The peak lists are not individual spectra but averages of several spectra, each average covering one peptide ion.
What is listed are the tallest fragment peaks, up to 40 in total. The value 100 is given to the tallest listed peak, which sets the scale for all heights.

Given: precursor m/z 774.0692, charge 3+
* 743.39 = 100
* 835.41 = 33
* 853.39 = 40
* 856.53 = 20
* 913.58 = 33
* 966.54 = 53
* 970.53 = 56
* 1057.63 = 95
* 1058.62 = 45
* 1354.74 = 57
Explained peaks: y_6 (743.39), y_7 +L (856.53), y_8 +G (913.58), y_9 +G (970.53), y_10 +S (1057.63), y_13 +PTV (1354.74), b_7 (853.39), b_8 +I (966.54), b_7-H2O (835.41), y_10 isotope (1058.62)
Likeliest peptide: EFN(+0.98)GYQIIPTVSGGLAQIQQR (prob. 90%)
Modifications: deamidation on N3
Formula: C103H162N28O33
Explained intensity: 100%
Backbone bonds with an ion: 7 of 20
Protein's organism: Escherichia coli

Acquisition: Sample organism: Escherichia coli. Dissociation method: HCD. Fragment masses are of low resolution, good to about 0.5 m/z.